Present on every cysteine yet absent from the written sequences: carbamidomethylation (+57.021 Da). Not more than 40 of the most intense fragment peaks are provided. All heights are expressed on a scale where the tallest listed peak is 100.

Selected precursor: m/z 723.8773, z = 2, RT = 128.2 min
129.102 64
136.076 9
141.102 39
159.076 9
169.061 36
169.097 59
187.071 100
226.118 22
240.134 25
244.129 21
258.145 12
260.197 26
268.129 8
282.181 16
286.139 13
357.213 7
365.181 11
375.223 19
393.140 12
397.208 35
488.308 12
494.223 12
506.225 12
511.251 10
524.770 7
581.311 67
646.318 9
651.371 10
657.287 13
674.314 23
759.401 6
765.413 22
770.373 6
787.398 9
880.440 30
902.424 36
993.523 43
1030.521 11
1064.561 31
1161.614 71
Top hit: EGVPALDNYLDKL
Probability: 99%
Chemical formula: C65H103N15O22
Monoisotopic mass: 1445.7402 Da
Error: -0.1 ppm
Matched intensity: 78%
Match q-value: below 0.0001
From protein: Elongation factor 2 (LOC127349691, A0A8C4GKB0)
Protein positions: 852-864
Protein's organism: Dicentrarchus labrax
Observed mass: 1445.740 Da
Order not fixed by the main ion series: E1-G2, K12-L13
Assignments: 136.08 (imm(Y)) | 141.10 (internal PA-CO) | 159.08 (a2) | 169.06 (b2-H2O) | 169.10 (internal PA) | 187.07 (b2) | 244.13 (internal DK) | 258.15 (a3) | 260.20 (y2) | 268.13 (b3-H2O) | 282.18 (internal PAL) | 286.14 (b3) | 357.21 (y3-H2O) | 365.18 (b4-H2O) | 375.22 (y3) | 393.14 (internal DNY) | 397.21 (internal PALD) | 488.31 (y4) | 506.23 (internal LDNY) | 511.25 (internal PALDN) | 581.31 (y10^2) | 651.37 (y5) | 674.31 (internal PALDNY) | 765.41 (y6) | 880.44 (y7) | 993.52 (y8) | 1064.56 (y9) | 1161.61 (y10)

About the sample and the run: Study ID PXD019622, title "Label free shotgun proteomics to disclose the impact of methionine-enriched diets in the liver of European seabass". This sample is of Dicentrarchus labrax origin. The sample: material: liver; time: 85 days of feeding. The digesting enzyme was trypsin. What were the spectra measured on? Q Exactive.